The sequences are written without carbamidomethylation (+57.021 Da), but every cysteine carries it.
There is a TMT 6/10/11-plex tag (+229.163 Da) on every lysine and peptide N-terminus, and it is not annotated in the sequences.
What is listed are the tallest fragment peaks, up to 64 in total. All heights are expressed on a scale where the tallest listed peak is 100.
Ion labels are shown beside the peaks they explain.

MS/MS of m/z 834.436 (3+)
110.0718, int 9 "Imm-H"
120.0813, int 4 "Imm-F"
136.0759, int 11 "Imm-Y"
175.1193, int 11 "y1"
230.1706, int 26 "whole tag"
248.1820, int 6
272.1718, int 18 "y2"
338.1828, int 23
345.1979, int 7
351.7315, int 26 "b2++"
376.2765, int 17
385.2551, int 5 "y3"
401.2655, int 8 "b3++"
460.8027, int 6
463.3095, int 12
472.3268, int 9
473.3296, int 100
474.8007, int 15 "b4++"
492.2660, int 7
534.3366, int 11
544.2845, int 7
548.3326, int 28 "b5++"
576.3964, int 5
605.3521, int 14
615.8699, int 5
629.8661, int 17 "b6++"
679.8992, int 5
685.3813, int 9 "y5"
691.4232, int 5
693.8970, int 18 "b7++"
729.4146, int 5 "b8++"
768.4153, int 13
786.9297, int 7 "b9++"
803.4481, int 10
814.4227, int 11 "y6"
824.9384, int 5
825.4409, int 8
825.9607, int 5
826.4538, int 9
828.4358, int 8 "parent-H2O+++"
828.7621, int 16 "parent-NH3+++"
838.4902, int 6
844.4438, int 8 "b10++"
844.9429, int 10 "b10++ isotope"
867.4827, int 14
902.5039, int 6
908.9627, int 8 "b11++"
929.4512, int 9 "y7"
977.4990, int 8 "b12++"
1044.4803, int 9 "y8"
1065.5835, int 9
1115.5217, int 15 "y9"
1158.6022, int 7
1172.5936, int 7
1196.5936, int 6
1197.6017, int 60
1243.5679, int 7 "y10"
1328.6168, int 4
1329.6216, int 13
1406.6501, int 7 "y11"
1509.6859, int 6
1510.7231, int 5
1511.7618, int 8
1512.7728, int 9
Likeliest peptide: KDVFFYQADDEHYIPR
Estimated probability: 99%
Other candidates: -
Modifications: only the fixed ones
Explained intensity: 42%

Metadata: Sample origin: Rattus norvegicus. The proteins had been digested by trypsin. Fragmentation by HCD; spectra measured on Q Exactive HF.